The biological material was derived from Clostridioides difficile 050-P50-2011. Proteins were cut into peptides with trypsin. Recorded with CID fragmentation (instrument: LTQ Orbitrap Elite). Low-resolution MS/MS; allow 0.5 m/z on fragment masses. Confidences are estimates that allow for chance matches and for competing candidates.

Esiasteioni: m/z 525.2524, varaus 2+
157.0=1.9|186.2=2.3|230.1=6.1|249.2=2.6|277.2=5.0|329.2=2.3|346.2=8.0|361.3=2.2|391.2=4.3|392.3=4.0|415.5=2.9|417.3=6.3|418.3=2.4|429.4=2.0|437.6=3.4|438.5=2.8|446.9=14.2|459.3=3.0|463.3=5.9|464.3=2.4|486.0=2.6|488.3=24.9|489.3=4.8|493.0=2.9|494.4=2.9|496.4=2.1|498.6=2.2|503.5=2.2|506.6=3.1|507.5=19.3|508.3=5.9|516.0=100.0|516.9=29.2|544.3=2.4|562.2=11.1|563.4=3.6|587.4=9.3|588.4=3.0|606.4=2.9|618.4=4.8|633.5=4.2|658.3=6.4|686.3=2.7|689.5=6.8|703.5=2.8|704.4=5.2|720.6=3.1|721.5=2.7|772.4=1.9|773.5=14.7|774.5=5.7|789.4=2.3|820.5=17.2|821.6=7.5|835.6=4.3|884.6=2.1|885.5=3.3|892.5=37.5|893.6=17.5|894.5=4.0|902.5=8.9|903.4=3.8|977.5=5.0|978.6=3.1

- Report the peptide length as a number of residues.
  10 residues.

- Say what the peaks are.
  346.2,y3
417.3,y4
488.3,y5
587.4,y6
773.5,y8
902.5,y9
277.2,b2
463.3,b4
562.2,b5
633.5,b6
704.4,b7
885.5,y9-NH3
544.3,b5-H2O
686.3,b7-H2O
249.2,a2
516.0,precursor-H2O²⁺
418.3,y4 isotope
464.3,b4 isotope
489.3,y5 isotope
588.4,y6 isotope
774.5,y8 isotope
903.4,y9 isotope

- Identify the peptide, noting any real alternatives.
  FEDAVAAGNR [99%]

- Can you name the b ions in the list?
  b2, b4, b5, b6 and b7.

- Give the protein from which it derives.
  Small ribosomal subunit protein bS20 (rpsT, Q182G1), residues 35 to 44.

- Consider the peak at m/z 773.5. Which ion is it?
  The m/z 773.5 peak is y8, meaning the last 8 residues (DAVAAGNR), charge 1+.

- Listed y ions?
  y3, y4, y5, y6, y8 and y9.